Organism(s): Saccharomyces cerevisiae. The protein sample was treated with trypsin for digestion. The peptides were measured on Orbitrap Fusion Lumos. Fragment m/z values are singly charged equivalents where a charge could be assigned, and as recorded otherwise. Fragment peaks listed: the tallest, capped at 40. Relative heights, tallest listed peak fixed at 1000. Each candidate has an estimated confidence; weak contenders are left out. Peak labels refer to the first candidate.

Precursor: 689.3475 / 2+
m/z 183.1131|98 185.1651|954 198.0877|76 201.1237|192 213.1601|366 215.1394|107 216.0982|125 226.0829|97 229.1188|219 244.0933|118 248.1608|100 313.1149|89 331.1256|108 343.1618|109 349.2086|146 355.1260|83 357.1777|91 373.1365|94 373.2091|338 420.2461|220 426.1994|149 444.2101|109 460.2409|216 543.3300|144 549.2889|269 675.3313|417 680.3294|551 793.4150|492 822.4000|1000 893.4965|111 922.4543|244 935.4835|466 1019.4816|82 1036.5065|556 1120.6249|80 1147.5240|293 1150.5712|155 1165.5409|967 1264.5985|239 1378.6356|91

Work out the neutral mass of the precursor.
The expression (m/z − 1.00728) × 2 evaluates to 1376.680 Da.

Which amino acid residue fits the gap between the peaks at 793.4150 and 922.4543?
That is a gap of 129.0393, so it matches glutamate (E) (residue mass 129.0426).

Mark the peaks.
248.1608: y2
349.2086: y3
420.2461: y4
549.2889: y5
680.3294: y6
793.4150: y7
922.4543: y8
1036.5065: y9
1165.5409: y10
213.1601: b2
1019.4816: y9-NH3
1147.5240: y10-H2O
185.1651: a2
201.1237: int. VE-CO
216.0982: int. EN-CO
226.0829: int. EN-H2O
229.1188: int. VE
244.0933: int. EN
343.1618: int. VEN
355.1260: int. ENE-H2O
357.1777: int. NEL
373.1365: int. ENE

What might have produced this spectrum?
- LVENELMEATTK (99%)